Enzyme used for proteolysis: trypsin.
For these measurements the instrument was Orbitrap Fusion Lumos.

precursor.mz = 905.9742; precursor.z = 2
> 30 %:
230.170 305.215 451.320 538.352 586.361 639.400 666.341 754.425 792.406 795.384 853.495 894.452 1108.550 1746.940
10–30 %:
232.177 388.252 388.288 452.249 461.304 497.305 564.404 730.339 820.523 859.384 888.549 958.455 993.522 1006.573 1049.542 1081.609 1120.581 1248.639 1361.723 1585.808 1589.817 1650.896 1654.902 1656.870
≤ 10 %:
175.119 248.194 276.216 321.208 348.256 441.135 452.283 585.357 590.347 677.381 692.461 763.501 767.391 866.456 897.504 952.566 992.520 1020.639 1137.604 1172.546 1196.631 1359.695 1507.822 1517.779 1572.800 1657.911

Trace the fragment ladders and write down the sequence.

The precursor at m/z 905.9742, charge 2+, has a neutral mass of 1809.934 Da.

Reading from the C-terminal end, the y series starts at water plus a proton (19.018):
y1 451.320: +432.302 = K(+304.21)
y2 538.352: +87.032 = S
y3 639.400: +101.048 = T
y4 754.425: +115.025 = D
y5 853.495: +99.070 = V
y6 952.566: +99.071 = V
y7 1081.609: +129.043 = E
y8 1196.631: +115.022 = D
y9 1359.695: +163.064 = Y
MH+ exceeds the last y ion by 451.25, corresponding to M(+15.99) with the terminal +304.21

b series, N-terminal end first, starting from the mass of a proton (1.007):
b1 452.249: +451.242 = M(+15.99) with the terminal +304.21
b3 730.339: +278.090 = a mass that would fit D + Y, or F + M, or M + M(+15.99)
b4 859.384: +129.045 = E
b5 958.455: +99.071 = V
b7 1172.546: +214.091 = a mass that would fit D + V
Spacing between the final b ion and MH+ minus water: 620.38 = a gap of unknown composition

For the matched peptide, [TMTpro]-M[Oxidation]YDEVVDTSK[TMTpro], the calculated mass is 1809.932 Da.

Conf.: 0.99
Assignments:
305.215 whole tag
451.320 y1
452.249 b1
538.352 y2
639.400 y3
666.341 b3-CH4SO
730.339 b3
754.425 y4
795.384 b4-CH4SO
853.495 y5
859.384 b4
894.452 b5-CH4SO
952.566 y6
958.455 b5
993.522 b6-CH4SO
1081.609 y7
1108.550 b7-CH4SO
1172.546 b7
1196.631 y8
1359.695 y9